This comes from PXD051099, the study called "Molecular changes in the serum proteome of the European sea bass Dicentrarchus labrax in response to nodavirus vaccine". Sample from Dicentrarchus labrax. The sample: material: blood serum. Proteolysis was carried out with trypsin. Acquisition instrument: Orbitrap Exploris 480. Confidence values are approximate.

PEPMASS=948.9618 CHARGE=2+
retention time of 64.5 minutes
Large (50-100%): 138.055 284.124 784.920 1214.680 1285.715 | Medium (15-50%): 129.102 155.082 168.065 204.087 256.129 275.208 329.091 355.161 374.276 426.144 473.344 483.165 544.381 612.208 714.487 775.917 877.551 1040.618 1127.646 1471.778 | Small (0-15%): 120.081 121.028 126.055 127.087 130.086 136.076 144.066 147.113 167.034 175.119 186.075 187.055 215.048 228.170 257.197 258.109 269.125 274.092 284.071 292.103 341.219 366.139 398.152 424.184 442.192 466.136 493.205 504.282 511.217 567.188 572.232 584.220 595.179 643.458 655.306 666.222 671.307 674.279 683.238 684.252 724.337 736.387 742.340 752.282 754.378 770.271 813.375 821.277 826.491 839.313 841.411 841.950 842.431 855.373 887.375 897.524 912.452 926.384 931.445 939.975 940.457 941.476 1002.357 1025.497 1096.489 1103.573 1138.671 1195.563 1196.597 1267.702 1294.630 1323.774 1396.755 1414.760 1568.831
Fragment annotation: {"int PG-CO": 127.087, "y1-H2O": 129.102, "y1-NH3": 130.086, "immonium Y": 136.076, "y1": 147.113, "int PG": 155.082, "a2": 187.055, "b2": 215.048, "int VK": 228.170, "y2-H2O": 257.197, "int GEA": 258.109, "int NPG": 269.125, "y2": 275.208, "int PGE": 284.124, "b3": 329.091, "int AVAV": 341.219, "int PGEA": 355.161, "y3": 374.276, "b4": 426.144, "int PGEAS": 442.192, "b5-NH3": 466.136, "y4": 473.344, "b5": 483.165, "y5": 544.381, "b6-NH3": 595.179, "b6": 612.208, "b7-NH3": 666.222, "b7": 683.238, "y7": 714.487, "y14^2": 736.387, "b8": 770.271, "y15-H2O^2": 775.917, "y15^2": 784.920, "y8": 877.551, "b10-H2O": 1002.357, "y9": 1040.618, "y10": 1127.646, "y11": 1214.680, "y12-H2O": 1267.702, "y12": 1285.715, "y13-H2O": 1396.755, "y13": 1414.760, "y14": 1471.778, "y15": 1568.831}
First choice: C[+39.9949]ANPGEASSYYAVAVVKK
Certainty: favoured, 75%
Runners-up: something unlisted [outside chance, 25%]